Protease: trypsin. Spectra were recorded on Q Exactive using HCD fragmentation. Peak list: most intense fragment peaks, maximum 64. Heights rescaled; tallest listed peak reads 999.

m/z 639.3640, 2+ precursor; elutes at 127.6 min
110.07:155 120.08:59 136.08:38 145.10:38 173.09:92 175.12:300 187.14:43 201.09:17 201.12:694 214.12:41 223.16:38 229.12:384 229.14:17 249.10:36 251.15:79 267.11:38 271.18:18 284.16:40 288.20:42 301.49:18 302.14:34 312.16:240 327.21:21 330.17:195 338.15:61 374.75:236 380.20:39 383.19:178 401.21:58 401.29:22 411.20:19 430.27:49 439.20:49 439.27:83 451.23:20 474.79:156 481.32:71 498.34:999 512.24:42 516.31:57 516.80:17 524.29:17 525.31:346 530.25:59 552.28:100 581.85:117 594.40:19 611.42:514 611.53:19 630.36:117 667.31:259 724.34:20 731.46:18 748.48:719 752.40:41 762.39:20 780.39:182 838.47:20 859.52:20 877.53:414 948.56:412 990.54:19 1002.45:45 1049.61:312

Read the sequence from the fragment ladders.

With a charge of 2+, the precursor at m/z 639.3640 amounts to 1276.713 Da as a neutral molecule.

y ladder, starting at 19.018 for water plus a proton, read from the C-terminus:
y1 175.12: +156.10 = R
y2 288.20: +113.08 = L/I
y4 498.34: +210.14 = tentatively L/I + P, order unknown
y5 611.42: +113.08 = L/I
y6 748.48: +137.06 = H
y7 877.53: +129.05 = E
y8 948.56: +71.03 = A
y9 1049.61: +101.05 = T
Beyond the last y ion, up to the whole peptide (MH+): 228.11 = tentatively D + L/I, or E + V, or M + P, order unknown

b series | from N-terminus | start H+ (1.007):
b2 229.12: +228.11 = tentatively D + L/I, or E + V, or M + P, order unknown
b3 330.17: +101.05 = T
b4 401.21: +71.04 = A
b5 530.25: +129.04 = E
b6 667.31: +137.06 = H
b7 780.39: +113.08 = L/I

That gives [gap 228.11]TAEHL[gap 210.14]LR; these steps do not settle the rest. Read L as L or I.

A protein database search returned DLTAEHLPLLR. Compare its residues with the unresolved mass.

Gap 228.11 -> DL (228.111)
Gap 210.14 -> PL (210.137)
Calculated mass 1276.714 Da; observed 1276.713 Da.

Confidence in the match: almost certain
Peak annotations: 498.34 (y4), 748.48 (y6), 201.12 (a2), 611.42 (y5), 877.53 (y7), 948.56 (y8), 229.12 (b2), 525.31 (y9++), 1049.61 (y9), 175.12 (y1), 667.31 (b6), 312.16 (b3-H2O), 374.75 (y6++), 330.17 (b3), 780.39 (b7), 383.19 (b4-H2O), 474.79 (y8++), 110.07 (H immonium), 581.85 (y10++), 630.36 (prec-H2O++), 173.09 (internal TA), 439.27 (y7++), 251.15 (internal HL), 481.32 (y4-NH3), 338.15 (internal AEH), 530.25 (b5), 401.21 (b4), 516.31 (y9-H2O++), 430.27 (y7-H2O++), 439.20 (internal TAEH), 288.20 (y2), 752.40 (a7), 380.20 (internal EHL), 223.16 (internal HL-CO), 267.11 (internal EH), 145.10 (internal TA-CO), 249.10 (internal EH-H2O), 302.14 (internal TAE), 859.52 (y7-H2O), 762.39 (b7-H2O), 451.23 (internal AEHL), 594.40 (y5-NH3), 271.18 (y2-NH3), 731.46 (y6-NH3)